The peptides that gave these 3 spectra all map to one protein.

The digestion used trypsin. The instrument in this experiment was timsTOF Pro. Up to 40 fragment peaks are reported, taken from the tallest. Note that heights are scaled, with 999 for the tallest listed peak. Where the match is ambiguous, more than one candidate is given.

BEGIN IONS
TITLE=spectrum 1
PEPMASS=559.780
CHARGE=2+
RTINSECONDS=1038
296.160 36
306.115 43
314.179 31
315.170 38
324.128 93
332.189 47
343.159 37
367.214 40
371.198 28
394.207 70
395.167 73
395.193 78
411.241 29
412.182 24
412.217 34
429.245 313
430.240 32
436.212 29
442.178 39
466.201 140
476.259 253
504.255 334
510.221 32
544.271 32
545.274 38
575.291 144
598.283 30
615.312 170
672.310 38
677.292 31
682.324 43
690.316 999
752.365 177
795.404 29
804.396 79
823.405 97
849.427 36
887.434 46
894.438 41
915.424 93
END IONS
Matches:
#1 (pyro)-QLAAHADPQGK 0.99
What each peak is: b3 at 296.160 | y3-H2O at 314.179 | int HAD at 324.128 | y3 at 332.189 | int AHAD at 395.167 | int ADPQ at 412.182 | y4-NH3 at 412.217 | y4 at 429.245 | a5 at 476.259 | b5 at 504.255 | y5 at 544.271 | b6 at 575.291 | y6-NH3 at 598.283 | y6 at 615.312 | b7-H2O at 672.310 | b7 at 690.316 | y7 at 752.365 | y8 at 823.405 | a9 at 887.434 | y9 at 894.438 | b9 at 915.424

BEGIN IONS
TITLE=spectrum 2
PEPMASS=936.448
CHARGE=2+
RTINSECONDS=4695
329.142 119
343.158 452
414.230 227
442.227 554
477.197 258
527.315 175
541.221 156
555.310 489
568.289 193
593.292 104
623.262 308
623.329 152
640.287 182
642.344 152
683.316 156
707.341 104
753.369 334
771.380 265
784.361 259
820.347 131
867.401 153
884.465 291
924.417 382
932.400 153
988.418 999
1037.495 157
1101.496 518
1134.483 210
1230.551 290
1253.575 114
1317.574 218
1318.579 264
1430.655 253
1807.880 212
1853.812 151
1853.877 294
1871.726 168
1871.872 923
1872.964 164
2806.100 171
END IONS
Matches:
#1 LNDVLSEIGM(ox)TDM(ox)FVR 0.99
What each peak is: int NDV at 329.142 | b3 at 343.158 | a4 at 414.230 | b4 at 442.227 | a5 at 527.315 | b5 at 555.310 | y4 at 568.289 | b6 at 642.344 | y5 at 683.316 | b7-H2O at 753.369 | b7 at 771.380 | y6 at 784.361 | y7-CH4SO at 867.401 | b8 at 884.465 | y8-CH4SO at 924.417 | y8 at 988.418 | y9-CH4SO at 1037.495 | y9 at 1101.496 | y10 at 1230.551 | y11-CH4SO at 1253.575 | y11 at 1317.574 | y11 isotope at 1318.579 | y12 at 1430.655 | prec at 1871.872

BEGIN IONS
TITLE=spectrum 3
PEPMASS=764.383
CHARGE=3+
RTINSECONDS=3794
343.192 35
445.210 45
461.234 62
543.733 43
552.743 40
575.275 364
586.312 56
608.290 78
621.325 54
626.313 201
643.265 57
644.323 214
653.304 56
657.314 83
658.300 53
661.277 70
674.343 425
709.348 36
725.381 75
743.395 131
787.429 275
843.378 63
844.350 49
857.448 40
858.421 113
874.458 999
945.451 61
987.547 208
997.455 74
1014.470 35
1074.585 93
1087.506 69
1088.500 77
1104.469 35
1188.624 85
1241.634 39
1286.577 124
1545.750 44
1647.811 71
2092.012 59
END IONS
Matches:
#1 TVQDTVVDSSANSISLVNEANK 0.99
What each peak is: y4 at 461.234 | y5 at 575.275 | y11-NH3 2+ at 586.312 | y12-H2O 2+ at 621.325 | b6-H2O at 626.313 | b6 at 644.323 | y6-NH3 at 657.314 | y6 at 674.343 | b7-H2O at 725.381 | b7 at 743.395 | y7 at 787.429 | y8-NH3 at 857.448 | b8 at 858.421 | y8 at 874.458 | b9 at 945.451 | y9 at 987.547 | b10-H2O at 1014.470 | y10 at 1074.585 | y11 at 1188.624 | y12-H2O at 1241.634 | b13-H2O at 1286.577 | y16 at 1647.811

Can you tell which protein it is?
Thyroxine-binding globulin (LOC116057271, A0A8D0DH66, Sander lucioperca).

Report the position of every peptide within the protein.
TVQDTVVDSSANSISLVNEANK (45-66), QLAAHADPQGK (75-85), LNDVLSEIGMTDMFVR (333-348).

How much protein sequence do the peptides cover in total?
They account for 49 of the protein's 430 residues (11%).